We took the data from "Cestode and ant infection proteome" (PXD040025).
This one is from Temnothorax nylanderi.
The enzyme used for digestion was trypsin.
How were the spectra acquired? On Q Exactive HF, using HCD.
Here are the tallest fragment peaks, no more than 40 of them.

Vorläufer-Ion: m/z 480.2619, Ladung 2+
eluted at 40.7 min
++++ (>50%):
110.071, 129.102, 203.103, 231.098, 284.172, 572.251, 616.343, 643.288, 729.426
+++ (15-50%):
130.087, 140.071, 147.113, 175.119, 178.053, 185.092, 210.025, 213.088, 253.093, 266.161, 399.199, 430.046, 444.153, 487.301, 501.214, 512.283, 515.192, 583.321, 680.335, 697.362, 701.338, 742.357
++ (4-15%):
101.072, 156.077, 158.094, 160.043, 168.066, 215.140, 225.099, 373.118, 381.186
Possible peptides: {"TEIEAQIR": 0.99}
Modifications: none
Monoisotopic mass: 958.5084 Da
Precursor mass error: +0.9 ppm
Backbone bonds with an ion: 4 of 7
Labelled peaks: imm Q at 101.072 | y1-NH3 at 158.094 | y1 at 175.119 | a2 at 203.103 | b2-H2O at 213.088 | b2 at 231.098 | y4 at 487.301 | y5 at 616.343 | y6 at 729.426